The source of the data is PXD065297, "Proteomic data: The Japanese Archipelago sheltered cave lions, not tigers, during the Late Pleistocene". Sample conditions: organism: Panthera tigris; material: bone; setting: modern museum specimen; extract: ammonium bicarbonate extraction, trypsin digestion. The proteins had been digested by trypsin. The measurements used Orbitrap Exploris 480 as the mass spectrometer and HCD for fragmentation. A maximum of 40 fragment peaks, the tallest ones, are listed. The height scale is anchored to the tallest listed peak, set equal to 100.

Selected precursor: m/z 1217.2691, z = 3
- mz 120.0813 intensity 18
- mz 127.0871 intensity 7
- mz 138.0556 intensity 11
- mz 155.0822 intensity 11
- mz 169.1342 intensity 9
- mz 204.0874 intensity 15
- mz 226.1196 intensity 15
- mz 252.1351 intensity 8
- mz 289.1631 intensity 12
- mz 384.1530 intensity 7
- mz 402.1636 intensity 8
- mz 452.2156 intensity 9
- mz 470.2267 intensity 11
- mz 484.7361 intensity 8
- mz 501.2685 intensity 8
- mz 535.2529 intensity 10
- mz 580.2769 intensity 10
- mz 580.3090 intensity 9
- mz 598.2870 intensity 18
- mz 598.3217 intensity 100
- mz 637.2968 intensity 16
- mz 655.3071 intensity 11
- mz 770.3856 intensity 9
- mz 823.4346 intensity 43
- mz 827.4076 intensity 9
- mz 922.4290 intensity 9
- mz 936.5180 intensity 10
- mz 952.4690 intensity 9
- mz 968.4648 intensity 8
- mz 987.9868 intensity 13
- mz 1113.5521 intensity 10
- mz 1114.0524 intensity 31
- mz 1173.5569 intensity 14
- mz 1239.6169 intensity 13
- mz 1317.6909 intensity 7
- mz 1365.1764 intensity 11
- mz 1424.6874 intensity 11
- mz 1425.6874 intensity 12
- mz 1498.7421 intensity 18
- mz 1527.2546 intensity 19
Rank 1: TGDAGPVGPP[Oxidation]GPPGPPGPPGPPSGGFDFSFLPQPPQEK
Match probability: 35%
Labelled peaks: 501.2685 (y4), 598.3217 (y5), 823.4346 (y7), 936.5180 (y8), 1317.6909 (y11), 987.9868 (y18(2+)), 1113.5521 (y21(2+)), 402.1636 (b5), 598.2870 (b7), 655.3071 (b8), 922.4290 (b11), 1173.5569 (b14), 1424.6874 (b17), 580.3090 (y5-18), 384.1530 (b5-18), 580.2769 (b7-18), 637.2968 (b8-18), 127.0871 (int(GP-28)), 155.0822 (int(GP)), 226.1196 (int(PQ)), 252.1351 (int(GPP)), 452.2156 (int(PPQE)), 120.0813 (F immonium), 1425.6874 (b17 iso1)